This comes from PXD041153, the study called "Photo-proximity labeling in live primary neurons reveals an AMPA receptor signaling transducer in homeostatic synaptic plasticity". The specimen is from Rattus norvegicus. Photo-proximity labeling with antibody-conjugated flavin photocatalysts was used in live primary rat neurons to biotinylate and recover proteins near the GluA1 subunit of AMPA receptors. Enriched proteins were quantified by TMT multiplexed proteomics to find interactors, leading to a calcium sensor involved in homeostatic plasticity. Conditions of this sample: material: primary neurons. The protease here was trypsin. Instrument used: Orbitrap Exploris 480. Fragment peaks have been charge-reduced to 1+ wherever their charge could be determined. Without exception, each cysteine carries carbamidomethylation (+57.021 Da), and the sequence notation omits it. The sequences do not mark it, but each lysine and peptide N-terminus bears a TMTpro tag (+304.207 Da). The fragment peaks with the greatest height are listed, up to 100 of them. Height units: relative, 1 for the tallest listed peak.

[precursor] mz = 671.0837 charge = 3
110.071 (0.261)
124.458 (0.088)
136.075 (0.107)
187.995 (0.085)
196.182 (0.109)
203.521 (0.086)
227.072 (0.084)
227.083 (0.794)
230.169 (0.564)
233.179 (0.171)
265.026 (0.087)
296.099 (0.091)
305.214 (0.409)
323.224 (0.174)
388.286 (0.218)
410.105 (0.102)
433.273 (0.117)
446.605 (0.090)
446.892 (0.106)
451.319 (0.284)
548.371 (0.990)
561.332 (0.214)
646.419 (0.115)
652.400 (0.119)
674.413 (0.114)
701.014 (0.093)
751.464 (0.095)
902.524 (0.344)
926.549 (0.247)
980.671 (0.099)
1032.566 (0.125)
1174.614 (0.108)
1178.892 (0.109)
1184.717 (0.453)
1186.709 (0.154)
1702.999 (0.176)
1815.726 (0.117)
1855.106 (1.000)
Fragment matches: 548.37 y2 | 305.21 cleaved tag | 902.52 b5 | 451.32 y1 | 561.33 b2 | 433.27 b1 | 646.42 a3 | 674.41 b3 | 980.67 y3
Peptide matches:
- QQILDEKPK, 0.99
Modified residues: only the fixed ones
Chemical formula: C72[13C]21H158N16[15N]6O25
Precursor error: -0.1 ppm
Share of listed intensity explained: 31%
Cleavages seen: 7 of 8
Species: Rattus norvegicus
Order not fixed by the main ion series: L4-D5